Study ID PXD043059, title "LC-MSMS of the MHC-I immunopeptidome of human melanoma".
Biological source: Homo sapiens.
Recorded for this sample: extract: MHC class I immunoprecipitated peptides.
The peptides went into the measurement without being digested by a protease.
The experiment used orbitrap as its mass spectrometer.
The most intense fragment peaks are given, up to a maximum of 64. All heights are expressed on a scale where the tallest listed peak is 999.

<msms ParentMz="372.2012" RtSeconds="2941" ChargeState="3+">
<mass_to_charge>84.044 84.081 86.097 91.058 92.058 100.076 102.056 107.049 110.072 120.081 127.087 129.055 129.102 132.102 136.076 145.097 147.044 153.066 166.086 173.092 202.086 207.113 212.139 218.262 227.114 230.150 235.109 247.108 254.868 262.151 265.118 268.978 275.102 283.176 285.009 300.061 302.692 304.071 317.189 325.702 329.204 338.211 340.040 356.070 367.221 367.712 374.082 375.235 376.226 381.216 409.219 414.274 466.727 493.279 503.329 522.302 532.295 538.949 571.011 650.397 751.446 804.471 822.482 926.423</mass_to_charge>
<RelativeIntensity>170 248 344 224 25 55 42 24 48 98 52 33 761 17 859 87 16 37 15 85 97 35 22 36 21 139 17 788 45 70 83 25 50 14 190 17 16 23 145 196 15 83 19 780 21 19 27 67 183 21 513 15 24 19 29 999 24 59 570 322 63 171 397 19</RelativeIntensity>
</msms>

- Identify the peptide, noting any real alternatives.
  EYATKISRF (confident)

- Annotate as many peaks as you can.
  {"522.30": "y(4)", "136.08": "Y immonium", "409.22": "y(3)", "822.48": "y(7)", "86.10": "L/I immonium", "650.40": "y(5)", "84.08": "K-NH3 immonium", "325.70": "y(5)++", "376.23": "y(6)++", "804.47": "y(7)-H2O", "84.04": "E-H2O immonium", "317.19": "y(5)-NH3++", "230.15": "internal TK", "120.08": "F immonium", "145.10": "internal AT-CO", "173.09": "internal AT", "265.12": "a(2)", "751.45": "y(6)", "275.10": "b(2)-H2O", "102.06": "a(1)", "207.11": "internal YA-CO", "212.14": "internal TK-H2O", "367.22": "y(6)-H2O++", "367.71": "y(6)-NH3++", "493.28": "y(8)++", "235.11": "internal YA", "166.09": "y(1)", "414.27": "internal ATKI"}

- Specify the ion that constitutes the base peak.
  m/z 522.302 corresponds to y(4), i.e. the last 4 residues (ISRF), charge 1+.